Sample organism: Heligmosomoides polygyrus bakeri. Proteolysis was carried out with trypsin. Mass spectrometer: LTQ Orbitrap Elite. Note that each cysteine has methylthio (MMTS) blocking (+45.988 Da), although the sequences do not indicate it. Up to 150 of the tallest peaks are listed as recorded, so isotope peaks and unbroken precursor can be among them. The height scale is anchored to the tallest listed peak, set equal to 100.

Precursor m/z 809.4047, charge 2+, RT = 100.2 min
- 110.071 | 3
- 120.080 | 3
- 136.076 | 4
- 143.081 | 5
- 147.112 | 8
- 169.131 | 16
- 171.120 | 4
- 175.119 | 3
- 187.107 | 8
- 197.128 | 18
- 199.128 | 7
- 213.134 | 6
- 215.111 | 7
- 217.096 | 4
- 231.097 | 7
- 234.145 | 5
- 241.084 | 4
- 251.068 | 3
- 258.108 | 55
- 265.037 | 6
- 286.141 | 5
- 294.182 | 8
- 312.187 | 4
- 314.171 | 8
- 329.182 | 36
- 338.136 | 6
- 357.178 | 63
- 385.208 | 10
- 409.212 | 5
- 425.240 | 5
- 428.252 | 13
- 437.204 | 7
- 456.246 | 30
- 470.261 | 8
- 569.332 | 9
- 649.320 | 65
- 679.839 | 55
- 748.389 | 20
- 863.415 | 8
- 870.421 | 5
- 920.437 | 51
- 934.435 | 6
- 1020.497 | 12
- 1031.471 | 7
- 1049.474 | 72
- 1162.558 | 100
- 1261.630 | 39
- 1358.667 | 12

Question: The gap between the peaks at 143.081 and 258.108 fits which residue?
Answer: The observed gap, 115.027, agrees with the residue mass of aspartate (D), 115.027.

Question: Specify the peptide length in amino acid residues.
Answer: 15 amino acid residues.

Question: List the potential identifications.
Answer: AADVVLEGDVPEEFK, near certain

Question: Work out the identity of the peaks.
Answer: imm F = 120.080, b2 = 143.081, y1 = 147.112, internal VP = 197.128, b3 = 258.108, internal ADV = 286.141, y2 = 294.182, internal DVV = 314.171, a4 = 329.182, b4 = 357.178, internal ADVV = 385.208, a5 = 428.252, b5 = 456.246, b6 = 569.332, y5 = 649.320, y6 = 748.389, y7 = 863.415, b9 = 870.421, y8 = 920.437, y9-H2O = 1031.471, y9 = 1049.474, y10 = 1162.558, y11 = 1261.630

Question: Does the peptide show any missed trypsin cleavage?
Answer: No site was missed.

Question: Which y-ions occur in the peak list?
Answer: y1, y2, y5, y6, y7, y8, y9, y10 and y11.

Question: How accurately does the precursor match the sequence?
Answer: Using the theoretical m/z of 809.4040, one obtains an error of +0.9 ppm.